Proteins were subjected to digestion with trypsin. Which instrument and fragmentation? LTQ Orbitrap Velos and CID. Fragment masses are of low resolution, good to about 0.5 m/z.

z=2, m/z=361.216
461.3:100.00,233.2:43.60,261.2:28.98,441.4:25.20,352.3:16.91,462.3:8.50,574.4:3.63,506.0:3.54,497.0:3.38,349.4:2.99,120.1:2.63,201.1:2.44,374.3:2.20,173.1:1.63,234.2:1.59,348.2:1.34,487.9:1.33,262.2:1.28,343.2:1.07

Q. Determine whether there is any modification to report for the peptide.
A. The answer is no.

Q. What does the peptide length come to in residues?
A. 7 residues.

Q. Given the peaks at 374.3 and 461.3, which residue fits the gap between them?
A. Here the gap is 87.0, a match for serine (S) with its residue mass of 87.0.

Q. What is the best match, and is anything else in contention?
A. FISGLGK - 95%

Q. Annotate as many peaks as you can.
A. 374.3 y4; 461.3 y5; 574.4 y6; 261.2 b2; 348.2 b3; 233.2 a2; 352.3 parent-H2O^2; 462.3 y5+i

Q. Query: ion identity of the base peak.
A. Identity of m/z 461.3: y5 - the last 5 residues (SGLGK), charge 1+.

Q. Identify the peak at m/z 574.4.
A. The peak at m/z 574.4 is y6: the last 6 residues (ISGLGK), charge 1+.

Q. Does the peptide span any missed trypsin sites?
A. Missed sites: 0.